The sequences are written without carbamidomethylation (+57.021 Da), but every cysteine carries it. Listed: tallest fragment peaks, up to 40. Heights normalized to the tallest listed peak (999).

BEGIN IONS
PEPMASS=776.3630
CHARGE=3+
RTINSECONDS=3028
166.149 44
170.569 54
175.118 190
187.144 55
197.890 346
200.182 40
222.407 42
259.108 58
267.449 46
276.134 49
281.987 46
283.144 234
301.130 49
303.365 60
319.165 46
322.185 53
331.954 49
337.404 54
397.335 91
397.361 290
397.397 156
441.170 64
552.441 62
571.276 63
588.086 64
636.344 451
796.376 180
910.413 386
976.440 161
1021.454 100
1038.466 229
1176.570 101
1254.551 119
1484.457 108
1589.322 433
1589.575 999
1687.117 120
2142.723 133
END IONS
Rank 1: LTQNNVQFQSEQNCGGSLFR - 0.90
Chemical formula: C97H151N31O34S
Intensity explained: 31%
Order not shown by the fragments: L1-N5, V6-Q9, S10-E11, G15-L18
Matched peaks:
175.118 → y1
187.144 → a2
322.185 → y2
571.276 → b5
636.344 → y6
796.376 → y7
910.413 → y8
1021.454 → y9-NH3
1038.466 → y9
1254.551 → y11

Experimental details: Taxonomy: Schistosoma mansoni. Conditions of this sample: material: esophageal fragment of adult worm; time: adult, 45 days after mouse infection. Digestion: trypsin. Acquired on Q Exactive HF.